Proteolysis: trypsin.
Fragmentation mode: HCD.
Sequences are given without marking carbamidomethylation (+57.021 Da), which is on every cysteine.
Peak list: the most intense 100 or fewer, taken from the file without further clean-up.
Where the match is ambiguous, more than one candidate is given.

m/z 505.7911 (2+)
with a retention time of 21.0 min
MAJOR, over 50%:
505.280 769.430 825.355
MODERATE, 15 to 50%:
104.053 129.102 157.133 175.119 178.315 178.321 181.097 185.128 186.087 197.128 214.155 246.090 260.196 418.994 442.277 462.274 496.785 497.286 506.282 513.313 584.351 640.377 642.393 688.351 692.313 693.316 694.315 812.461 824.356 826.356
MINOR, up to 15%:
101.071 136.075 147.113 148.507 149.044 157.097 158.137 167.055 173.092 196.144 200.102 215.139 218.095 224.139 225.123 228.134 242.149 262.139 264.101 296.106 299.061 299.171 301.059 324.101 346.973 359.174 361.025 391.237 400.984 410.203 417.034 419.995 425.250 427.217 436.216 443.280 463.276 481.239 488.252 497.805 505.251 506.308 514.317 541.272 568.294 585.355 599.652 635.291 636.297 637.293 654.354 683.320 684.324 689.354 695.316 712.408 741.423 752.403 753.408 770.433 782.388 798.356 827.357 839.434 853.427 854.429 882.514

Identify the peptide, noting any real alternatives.
QLGQAAPAVR (high)

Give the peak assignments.
101.071 → a1
175.119 → y1
214.155 → a2
224.139 → b2-18
225.123 → b2-17
242.149 → b2
299.171 → b3
410.203 → b4-17
425.250 → y4-17
442.277 → y4
443.280 → y4 13C
481.239 → b5-17
496.785 → parent-18^2+
497.286 → parent-18^2+ 13C
513.313 → y5
514.317 → y5 13C
584.351 → y6
585.355 → y6 13C
712.408 → y7
752.403 → y8-17
753.408 → y8-17 13C
769.430 → y8
770.433 → y8 13C
882.514 → y9

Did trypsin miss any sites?
No site was missed.

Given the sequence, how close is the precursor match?
The calculated value is m/z 505.7907, and the resulting error is +0.8 ppm.

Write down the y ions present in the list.
y1, y4, y5, y6, y7, y8 and y9.

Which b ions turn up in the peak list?
b2 and b3.